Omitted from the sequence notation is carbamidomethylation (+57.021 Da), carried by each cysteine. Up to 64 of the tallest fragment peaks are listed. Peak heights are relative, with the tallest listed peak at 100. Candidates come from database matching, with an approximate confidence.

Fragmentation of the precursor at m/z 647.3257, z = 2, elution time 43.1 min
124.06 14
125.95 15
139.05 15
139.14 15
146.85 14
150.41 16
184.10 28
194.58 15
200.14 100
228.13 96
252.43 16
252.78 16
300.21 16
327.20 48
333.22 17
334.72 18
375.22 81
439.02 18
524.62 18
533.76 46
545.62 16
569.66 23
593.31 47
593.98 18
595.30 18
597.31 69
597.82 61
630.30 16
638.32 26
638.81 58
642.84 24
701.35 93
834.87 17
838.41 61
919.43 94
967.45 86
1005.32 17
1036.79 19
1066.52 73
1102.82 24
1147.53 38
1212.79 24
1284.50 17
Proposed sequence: NLVEHPNDK[Succinyl]K 90% / NLVEHPNDKK[Succinyl] 10%
Modifications: succinylation on K9 | Elemental formula: C55H88N16O20 | Calculated mass: 1292.6361 Da | Backbone bonds with an ion: 6 of 9 | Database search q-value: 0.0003 | Protein: Thiosulfate sulfurtransferase RDL2, mitochondrial (RDL2, Q08742) | Neutral mass: 1292.637 Da | Stretches of unproven order: N1-L2, P6-D8
Ion assignments for the first candidate: 200.14 a2, 228.13 b2, 919.43 b8, 701.35 y5, 967.45 y7, 375.22 y2, 1066.52 y8, 838.41 y6, 638.81 p-NH3++, 327.20 b3, 593.31 b5, 533.76 y8++, 1147.53 b9, 638.32 p-H2O++

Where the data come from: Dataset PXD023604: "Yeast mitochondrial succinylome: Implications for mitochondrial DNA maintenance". Source organism: Saccharomyces cerevisiae. Recorded for this sample: material: mitochondria (mitoplasts); genotype: wild type; extract: anti-succinyllysine enrichment. Proteolysis was carried out with trypsin. How were the spectra acquired? On LTQ Orbitrap Elite, using HCD.